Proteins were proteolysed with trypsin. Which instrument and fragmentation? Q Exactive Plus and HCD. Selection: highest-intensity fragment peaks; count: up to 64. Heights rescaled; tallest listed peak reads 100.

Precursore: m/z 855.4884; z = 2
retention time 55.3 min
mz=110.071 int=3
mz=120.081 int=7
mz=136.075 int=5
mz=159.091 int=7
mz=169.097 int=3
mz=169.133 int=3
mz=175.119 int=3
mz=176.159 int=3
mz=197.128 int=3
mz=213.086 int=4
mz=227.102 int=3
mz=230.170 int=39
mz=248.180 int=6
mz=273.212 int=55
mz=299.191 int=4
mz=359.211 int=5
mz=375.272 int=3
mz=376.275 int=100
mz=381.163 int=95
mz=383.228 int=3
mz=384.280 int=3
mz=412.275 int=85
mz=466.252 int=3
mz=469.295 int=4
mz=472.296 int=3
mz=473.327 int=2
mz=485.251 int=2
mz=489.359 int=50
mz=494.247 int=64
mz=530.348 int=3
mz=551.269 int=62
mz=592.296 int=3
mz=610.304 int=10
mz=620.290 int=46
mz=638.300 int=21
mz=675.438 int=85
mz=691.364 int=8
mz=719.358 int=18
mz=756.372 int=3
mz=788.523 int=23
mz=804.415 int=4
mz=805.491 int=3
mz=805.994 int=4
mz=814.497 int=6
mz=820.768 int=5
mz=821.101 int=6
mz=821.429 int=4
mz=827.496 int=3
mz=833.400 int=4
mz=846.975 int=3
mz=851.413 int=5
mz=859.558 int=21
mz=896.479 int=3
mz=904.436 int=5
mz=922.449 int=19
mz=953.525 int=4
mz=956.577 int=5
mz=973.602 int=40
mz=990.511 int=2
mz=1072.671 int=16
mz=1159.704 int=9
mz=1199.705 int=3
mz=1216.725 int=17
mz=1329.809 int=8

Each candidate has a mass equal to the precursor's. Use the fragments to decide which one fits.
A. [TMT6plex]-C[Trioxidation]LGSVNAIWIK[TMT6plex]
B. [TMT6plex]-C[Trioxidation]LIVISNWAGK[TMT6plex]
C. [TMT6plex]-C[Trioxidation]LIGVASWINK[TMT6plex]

Candidate A: [TMT6plex]-C[Trioxidation]LGSVNAIWIK[TMT6plex]. Matched b and y ions per candidate: 16 for A, 5 for B and 5 for C.

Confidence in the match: fairly confident, 90%
Peak identities: y1 376.275 | b1 381.163 | y3 675.438 | b2 494.247 | b3 551.269 | y2 489.359 | b4-H2O 620.290 | y6 973.602 | tag ion 230.170 | y4 788.523 | b4 638.300 | y5 859.558 | b7 922.449 | b5-H2O 719.358 | y9 1216.725 | y7 1072.671 | a4 610.304 | y8 1159.704 | y10 1329.809 | immonium W 159.091 | b6 851.413 | b7-H2O 904.436 | y6-NH3 956.577 | b6-H2O 833.400 | a2 466.252 | y9-NH3 1199.705 | precursor-NH3++ 846.975 | internal NAIW 485.251